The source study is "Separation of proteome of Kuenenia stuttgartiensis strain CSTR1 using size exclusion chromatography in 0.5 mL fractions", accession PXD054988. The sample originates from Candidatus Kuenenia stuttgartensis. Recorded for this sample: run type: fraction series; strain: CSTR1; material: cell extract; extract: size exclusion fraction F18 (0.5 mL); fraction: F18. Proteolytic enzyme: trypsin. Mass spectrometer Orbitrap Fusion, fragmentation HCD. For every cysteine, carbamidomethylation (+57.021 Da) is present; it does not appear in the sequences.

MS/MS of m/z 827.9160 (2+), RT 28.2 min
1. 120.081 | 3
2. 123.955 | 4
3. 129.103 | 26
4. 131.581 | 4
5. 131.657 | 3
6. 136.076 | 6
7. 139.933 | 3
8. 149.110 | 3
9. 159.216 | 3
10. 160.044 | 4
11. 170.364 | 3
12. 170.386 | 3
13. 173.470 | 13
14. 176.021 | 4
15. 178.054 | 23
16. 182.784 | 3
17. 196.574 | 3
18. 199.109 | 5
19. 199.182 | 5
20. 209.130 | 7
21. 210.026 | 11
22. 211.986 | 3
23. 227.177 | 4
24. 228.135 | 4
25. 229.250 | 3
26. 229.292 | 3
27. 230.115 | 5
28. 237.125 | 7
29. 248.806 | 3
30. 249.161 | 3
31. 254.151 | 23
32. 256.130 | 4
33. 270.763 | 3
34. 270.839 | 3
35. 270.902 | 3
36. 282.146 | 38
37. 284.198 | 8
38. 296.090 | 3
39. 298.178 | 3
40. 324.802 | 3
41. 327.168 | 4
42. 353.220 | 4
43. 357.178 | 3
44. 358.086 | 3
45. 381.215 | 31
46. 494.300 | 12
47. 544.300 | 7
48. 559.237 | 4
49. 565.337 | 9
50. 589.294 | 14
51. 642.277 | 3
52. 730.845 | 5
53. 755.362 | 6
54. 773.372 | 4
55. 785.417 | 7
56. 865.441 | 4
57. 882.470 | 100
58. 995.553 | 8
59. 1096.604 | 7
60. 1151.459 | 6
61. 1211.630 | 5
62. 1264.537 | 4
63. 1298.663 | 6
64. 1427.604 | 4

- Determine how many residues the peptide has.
  It contains 15 residues.

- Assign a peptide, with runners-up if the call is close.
  VGAESDTLPPVPMWR
How sure: very high
Close rivals: nothing close

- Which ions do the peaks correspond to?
  882.470 → y7
129.103 → a2
589.294 → y4
995.553 → y8
785.417 → y6
1096.604 → y9
1298.663 → y11
755.362 → b8-H2O
1211.630 → y10
865.441 → y7-NH3
228.135 → b3
773.372 → b8
559.237 → b6
642.277 → b7-H2O
357.178 → b4